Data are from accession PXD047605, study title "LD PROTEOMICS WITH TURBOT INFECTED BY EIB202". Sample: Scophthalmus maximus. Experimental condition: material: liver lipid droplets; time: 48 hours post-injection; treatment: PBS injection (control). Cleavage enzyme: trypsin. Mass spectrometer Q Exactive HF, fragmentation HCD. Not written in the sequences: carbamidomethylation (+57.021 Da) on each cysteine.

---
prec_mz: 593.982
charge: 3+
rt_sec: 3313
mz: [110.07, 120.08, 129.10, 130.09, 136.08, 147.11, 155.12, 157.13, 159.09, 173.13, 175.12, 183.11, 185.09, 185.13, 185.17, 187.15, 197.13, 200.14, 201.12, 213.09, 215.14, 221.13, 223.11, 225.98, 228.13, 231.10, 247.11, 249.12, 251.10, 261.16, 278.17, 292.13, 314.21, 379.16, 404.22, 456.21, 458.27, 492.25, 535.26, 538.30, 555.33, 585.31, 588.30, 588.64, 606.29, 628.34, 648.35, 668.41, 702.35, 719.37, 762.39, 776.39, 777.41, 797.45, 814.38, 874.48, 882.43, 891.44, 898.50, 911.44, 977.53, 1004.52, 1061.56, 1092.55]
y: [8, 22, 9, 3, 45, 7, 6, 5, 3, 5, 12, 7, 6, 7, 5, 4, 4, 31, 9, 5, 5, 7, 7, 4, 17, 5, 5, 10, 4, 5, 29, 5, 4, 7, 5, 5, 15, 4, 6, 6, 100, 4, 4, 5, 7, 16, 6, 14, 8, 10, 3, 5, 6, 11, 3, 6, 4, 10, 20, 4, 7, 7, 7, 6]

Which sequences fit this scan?
NLSYQLYTELPPSVR (prob. 99%)

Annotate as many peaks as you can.
136.08 = imm(Y) | 173.13 = internal-LS-CO | 175.12 = y(1) | 183.11 = internal-LS-H2O | 185.09 = internal-PS | 200.14 = a(2) | 201.12 = internal-LS | 213.09 = internal-TE-H2O | 221.13 = y(4)-NH3 2+ | 223.11 = internal-SY-CO | 228.13 = b(2) | 231.10 = internal-TE | 251.10 = internal-SY | 278.17 = y(5) 2+ | 292.13 = internal-YQ | 379.16 = internal-SYQ | 458.27 = y(4) | 492.25 = internal-LSYQ | 538.30 = y(5)-NH3 | 555.33 = y(5) | 588.30 = prec-NH3 3+ | 606.29 = b(5) | 668.41 = y(6) | 702.35 = b(6)-NH3 | 719.37 = b(6) | 797.45 = y(7) | 882.43 = b(7) | 898.50 = y(8) | 1061.56 = y(9)